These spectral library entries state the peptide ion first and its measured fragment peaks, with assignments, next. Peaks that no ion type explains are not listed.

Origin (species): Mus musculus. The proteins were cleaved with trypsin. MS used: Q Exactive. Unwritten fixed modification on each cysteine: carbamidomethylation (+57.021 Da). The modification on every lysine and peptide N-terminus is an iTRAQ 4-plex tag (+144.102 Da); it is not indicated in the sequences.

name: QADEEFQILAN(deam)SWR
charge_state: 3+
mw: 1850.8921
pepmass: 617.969
mass_to_charge: [101.071,102.055,120.081,145.108,158.092,159.092,175.119,246.124,273.168,274.119,276.134,344.171,448.230,459.232,560.283,563.257,588.274,634.294,689.318,717.317,747.378,836.393,860.462,864.384,964.450,988.515,992.447]
relInt: [91,86,999,84,57,253,267,50,97,43,91,61,393,284,84,234,245,550,75,890,684,44,316,251,60,71,224]
label: ["Q immonium","E immonium","F immonium","cleaved tag","y1-NH3","W immonium","y1","int. SW-CO","b1","int. SW","int. FQ","y2-NH3","y3","b3","a4","y4","b4","y5","a5","b5","y6","a6","y7","b6","a7","y8","b7"]
Conf.: high, 99%